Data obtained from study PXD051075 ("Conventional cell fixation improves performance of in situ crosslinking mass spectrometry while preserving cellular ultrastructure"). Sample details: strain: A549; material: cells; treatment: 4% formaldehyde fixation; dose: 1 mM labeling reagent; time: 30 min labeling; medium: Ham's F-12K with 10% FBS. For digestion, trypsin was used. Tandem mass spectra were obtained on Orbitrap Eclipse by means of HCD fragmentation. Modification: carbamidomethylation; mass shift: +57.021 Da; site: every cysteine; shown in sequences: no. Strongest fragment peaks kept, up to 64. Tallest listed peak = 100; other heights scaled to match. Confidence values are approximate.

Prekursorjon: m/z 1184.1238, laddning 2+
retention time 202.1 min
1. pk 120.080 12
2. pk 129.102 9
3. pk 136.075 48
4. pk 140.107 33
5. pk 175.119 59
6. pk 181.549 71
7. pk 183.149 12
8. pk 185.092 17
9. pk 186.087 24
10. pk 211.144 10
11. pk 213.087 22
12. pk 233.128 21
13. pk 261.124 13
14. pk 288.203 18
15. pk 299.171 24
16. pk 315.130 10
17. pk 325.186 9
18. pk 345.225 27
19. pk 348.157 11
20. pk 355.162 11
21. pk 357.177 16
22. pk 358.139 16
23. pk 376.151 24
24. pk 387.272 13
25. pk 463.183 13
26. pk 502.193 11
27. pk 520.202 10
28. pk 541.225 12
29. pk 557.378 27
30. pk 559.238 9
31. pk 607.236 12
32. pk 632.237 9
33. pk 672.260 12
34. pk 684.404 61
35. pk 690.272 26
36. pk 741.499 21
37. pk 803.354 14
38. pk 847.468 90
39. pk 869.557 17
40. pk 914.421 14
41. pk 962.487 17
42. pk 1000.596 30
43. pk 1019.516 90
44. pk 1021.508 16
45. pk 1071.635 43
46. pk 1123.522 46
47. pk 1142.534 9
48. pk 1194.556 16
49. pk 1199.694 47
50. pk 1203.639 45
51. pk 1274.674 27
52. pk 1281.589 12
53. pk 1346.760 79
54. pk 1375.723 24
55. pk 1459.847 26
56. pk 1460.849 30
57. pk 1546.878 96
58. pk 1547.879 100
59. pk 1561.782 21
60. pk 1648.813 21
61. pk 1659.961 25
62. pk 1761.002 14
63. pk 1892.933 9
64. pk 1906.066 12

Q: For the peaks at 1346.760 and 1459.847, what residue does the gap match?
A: It works out to 113.087, which fits leucine or isoleucine (L/I) (residue mass 113.084).

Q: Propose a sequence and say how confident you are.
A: {"DPYSGSTISLFQAMQK[+56.0262]GLVLR": "good"}

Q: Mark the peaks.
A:
imm(F): 120.080
imm(Y): 136.075
y1: 175.119
a2: 185.092
b2: 213.087
internal PY-CO: 233.128
internal PY: 261.124
y2: 288.203
a3: 348.157
b3-H2O: 358.139
b3: 376.151
y3: 387.272
b4: 463.183
b5-H2O: 502.193
b5: 520.202
y5: 557.378
b6: 607.236
b7-H2O: 690.272
y6: 741.499
b8-H2O: 803.354
y7: 869.557
y8: 1000.596
y9: 1071.635
y10: 1199.694
y11: 1346.760
y12: 1459.847
y12 13C: 1460.849
y13: 1546.878
y13 13C: 1547.879
y14: 1659.961
y15: 1761.002